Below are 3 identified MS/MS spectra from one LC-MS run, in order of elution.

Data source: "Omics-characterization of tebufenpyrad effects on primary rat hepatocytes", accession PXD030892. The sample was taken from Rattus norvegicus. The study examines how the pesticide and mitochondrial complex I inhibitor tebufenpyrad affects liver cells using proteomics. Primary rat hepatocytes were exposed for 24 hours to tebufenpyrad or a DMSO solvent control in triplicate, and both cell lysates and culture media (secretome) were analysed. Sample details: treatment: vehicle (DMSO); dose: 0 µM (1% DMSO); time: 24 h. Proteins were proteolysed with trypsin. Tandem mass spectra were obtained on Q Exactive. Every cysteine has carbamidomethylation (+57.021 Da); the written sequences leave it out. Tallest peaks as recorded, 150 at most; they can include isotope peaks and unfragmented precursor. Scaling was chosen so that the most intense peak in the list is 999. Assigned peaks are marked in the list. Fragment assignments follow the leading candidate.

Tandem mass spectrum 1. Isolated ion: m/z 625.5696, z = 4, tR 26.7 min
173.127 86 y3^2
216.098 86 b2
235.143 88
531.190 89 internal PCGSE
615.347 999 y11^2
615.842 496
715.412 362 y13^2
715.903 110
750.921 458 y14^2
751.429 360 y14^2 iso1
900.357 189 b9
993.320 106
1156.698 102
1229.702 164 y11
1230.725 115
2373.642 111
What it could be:
#1 QSPGPCGSEVATVPETGRKDTVVK | very likely
Modifications: only the fixed ones; Monoisotopic mass: 2498.2435 Da; Bonds covered: 6 of 23; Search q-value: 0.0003

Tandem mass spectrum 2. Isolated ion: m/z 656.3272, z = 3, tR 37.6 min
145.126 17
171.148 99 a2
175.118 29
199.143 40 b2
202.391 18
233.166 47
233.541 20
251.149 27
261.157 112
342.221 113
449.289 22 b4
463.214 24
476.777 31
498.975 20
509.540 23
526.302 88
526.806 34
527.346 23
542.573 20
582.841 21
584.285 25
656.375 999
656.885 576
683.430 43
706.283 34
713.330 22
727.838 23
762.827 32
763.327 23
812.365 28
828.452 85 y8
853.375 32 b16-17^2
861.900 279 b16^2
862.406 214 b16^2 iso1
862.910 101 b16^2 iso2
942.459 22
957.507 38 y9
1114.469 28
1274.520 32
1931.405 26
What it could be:
#1 VVLHCGDTQESARGPDIL | very likely
Modifications: only the fixed ones; Monoisotopic mass: 1965.9578 Da; Bonds covered: 5 of 17; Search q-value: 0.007; Protein match: Tsukushi (Tsku, Q6QMY6); Residues: 336-353

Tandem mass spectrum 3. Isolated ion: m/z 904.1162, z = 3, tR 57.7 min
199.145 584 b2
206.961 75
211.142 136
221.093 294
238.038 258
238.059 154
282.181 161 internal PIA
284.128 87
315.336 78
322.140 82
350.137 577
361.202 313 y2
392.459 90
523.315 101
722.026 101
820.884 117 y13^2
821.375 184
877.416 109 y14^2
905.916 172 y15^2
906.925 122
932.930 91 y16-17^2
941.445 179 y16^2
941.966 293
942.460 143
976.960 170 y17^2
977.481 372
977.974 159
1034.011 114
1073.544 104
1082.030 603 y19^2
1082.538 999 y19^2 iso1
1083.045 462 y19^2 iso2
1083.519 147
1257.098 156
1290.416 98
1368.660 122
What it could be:
#1 VVYGEPIAAGLGTDGTQYWNKEWR | very likely
Modifications: none; Monoisotopic mass: 2709.3187 Da; Bonds covered: 8 of 23; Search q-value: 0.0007; Protein match: Dihydropyrimidinase (Dpys, Q63150); Residues: 267-290